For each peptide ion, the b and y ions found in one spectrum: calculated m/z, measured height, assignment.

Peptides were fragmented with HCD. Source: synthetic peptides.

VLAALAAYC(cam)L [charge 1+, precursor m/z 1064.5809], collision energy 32
213.160 17% [b2]
284.197 57% [b3]
292.133 52% [y2]
355.234 100% [b4]
455.196 20% [y3]
468.318 46% [b5]
526.233 3% [y4]
539.355 73% [b6]
597.270 4% [y5]
610.392 40% [b7]
710.354 2% [y6]
773.456 6% [b8]

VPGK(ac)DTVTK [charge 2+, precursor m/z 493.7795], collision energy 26
147.113 3% [y1]
197.128 3% [b2]
248.160 2% [y2]
444.245 100% [y8++]
448.277 2% [y4]
539.282 1% [b5]
563.304 2% [y5]
640.330 1% [b6]
739.398 1% [b7]
790.430 12% [y7]
887.483 9% [y8]

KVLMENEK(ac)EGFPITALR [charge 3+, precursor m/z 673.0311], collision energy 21
175.119 1% [y1]
228.171 1% [b2]
335.716 67% [y6++]
341.255 2% [b3]
359.240 2% [y3]
409.250 5% [y7++]
460.288 10% [y4]
472.295 6% [b4]
502.282 1% [y9++]
507.768 6% [b8++]
572.289 9% [b9++]
573.372 4% [y5]
587.335 2% [y10++]
600.800 17% [b10++]
670.425 100% [y6]
674.334 19% [b11++]
817.493 6% [y7]
844.423 4% [b7]
874.515 18% [y8]
1003.557 10% [y9]
1014.529 4% [b8]
1143.571 4% [b9]
1200.593 12% [b10]
1347.661 15% [b11]

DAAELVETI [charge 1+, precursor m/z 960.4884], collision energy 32
132.102 3% [y1]
187.071 20% [b2]
233.150 7% [y2]
258.108 41% [b3]
362.192 2% [y3]
387.151 100% [b4]
500.235 52% [b5]
599.304 10% [b6]
728.346 2% [b7]

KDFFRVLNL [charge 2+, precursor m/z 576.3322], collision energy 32
132.102 6% [y1]
244.129 12% [b2]
246.145 12% [y2]
347.687 3% [b5++]
359.229 2% [y3]
391.198 4% [b3]
397.221 3% [b6++]
453.763 10% [b7++]
510.785 15% [b8++]
538.266 1% [b4]
614.398 10% [y5]
694.367 7% [b5]
761.467 24% [y6]
793.436 6% [b6]
906.520 14% [b7]
908.535 69% [y7]
1020.562 7% [b8]
1023.562 100% [y8]

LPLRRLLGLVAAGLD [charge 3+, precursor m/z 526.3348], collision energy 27
134.045 16% [y1]
247.129 3% [y2]
566.390 3% [b10++]
601.908 12% [b11++]
637.427 12% [b12++]
665.938 100% [b13++]
722.480 44% [b14++]